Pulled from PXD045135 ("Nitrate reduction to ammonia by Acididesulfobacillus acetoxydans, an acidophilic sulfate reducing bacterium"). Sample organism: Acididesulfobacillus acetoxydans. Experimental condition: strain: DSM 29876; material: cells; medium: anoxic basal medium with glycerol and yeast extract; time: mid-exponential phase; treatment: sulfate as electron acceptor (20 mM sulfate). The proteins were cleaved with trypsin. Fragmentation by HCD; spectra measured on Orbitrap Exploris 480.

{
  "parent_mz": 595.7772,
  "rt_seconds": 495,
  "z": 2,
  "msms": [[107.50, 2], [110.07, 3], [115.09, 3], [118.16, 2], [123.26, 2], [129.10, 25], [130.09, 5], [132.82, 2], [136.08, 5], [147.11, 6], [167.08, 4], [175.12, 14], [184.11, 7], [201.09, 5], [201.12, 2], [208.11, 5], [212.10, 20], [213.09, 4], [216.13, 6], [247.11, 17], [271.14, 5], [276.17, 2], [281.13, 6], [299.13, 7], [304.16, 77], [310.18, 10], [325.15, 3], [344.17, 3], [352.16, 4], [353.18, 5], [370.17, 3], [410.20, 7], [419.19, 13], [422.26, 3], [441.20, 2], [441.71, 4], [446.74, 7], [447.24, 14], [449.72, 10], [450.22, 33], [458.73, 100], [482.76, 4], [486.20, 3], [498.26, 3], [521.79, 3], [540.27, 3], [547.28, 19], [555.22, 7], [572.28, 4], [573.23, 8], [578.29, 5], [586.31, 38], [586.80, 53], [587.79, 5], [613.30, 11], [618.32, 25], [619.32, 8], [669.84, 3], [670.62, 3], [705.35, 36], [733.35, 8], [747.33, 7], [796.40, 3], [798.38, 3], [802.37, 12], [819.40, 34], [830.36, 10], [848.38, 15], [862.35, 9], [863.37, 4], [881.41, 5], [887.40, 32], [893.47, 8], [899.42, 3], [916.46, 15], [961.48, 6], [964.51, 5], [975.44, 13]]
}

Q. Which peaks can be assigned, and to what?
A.
175.12  y1 +R
304.16  y2 +E
419.19  y3 +D
547.28  y4 +K
618.32  y5 +A
705.35  y6 +S
353.18  y6++
819.40  y7 +N
410.20  y7++
916.46  y8 +P
458.73  y8++
486.20  b4
573.23  b5 +S
887.40  b8 +AKD
802.37  y7-NH3
899.42  y8-NH3
449.72  y8-H2O++
450.22  y8-NH3++
555.22  b5-H2O
247.11  a2
184.11  internal PN-CO
212.10  internal PN
281.13  internal PNS-H2O
299.13  internal PNS
136.08  imm. Y

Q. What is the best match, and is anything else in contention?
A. (pyro)-QYPNSAKDER
Assignment confidence: confident
Next best: nothing close

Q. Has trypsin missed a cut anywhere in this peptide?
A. After K7; 1 in total.

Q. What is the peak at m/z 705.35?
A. m/z 705.35 is assigned as y6, that is, the last 6 residues (SAKDER), charge 1+.

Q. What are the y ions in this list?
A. y1, y2, y3, y4, y5, y6, y7 and y8.